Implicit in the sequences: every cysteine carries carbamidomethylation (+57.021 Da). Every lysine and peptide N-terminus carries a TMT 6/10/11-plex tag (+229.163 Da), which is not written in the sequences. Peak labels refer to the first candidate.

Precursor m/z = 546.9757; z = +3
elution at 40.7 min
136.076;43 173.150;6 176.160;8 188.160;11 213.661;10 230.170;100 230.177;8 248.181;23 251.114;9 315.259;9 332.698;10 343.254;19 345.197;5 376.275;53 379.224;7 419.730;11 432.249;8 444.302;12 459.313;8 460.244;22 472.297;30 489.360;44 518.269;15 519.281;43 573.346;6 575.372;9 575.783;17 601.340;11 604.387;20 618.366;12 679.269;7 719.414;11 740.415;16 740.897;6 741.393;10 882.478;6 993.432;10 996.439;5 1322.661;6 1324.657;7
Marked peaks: 376.275 (y(1) +K); 489.360 (y(2) +L); 604.387 (y(3) +D); 719.414 (y(4) +D); 882.478 (y(5) +Y); 343.254 (b(1) +L); 472.297 (b(2) +E); 601.340 (b(3) +E); 379.224 (b(4)++ +R); 518.269 (b(6)++ +YD); 575.783 (b(7)++ +D); 740.415 (b(4)-NH3); 315.259 (a(1)); 444.302 (a(2)); 573.346 (a(3)); 136.076 (immonium Y); 230.170 (tag ion)
Peptide: LEERYDDLK
Assignment confidence: very high
Also possible: none in contention
Modifications: only the fixed ones
Monoisotopic mass: 1637.9030 Da
Error: +1.4 ppm
Bond coverage: 8 of 8
Protein match: Unconventional myosin-Va (Myo5a, Q99104)
Protein positions: 1088-1096
Protein's organism: Mus musculus
Order taken from the database: none

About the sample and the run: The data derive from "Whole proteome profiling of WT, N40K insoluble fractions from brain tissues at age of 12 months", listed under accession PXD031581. In terms of species, the sample is from Mus musculus. Recorded for this sample: run type: fraction series; material: hippocampus; time: 12 months of age; extract: RIPA-insoluble fraction (8 M urea, 2% SDS); tmt mix: wild type and N40K transgenic; fraction: 32. Protease used: trypsin. Run on Q Exactive HF, fragmented with HCD.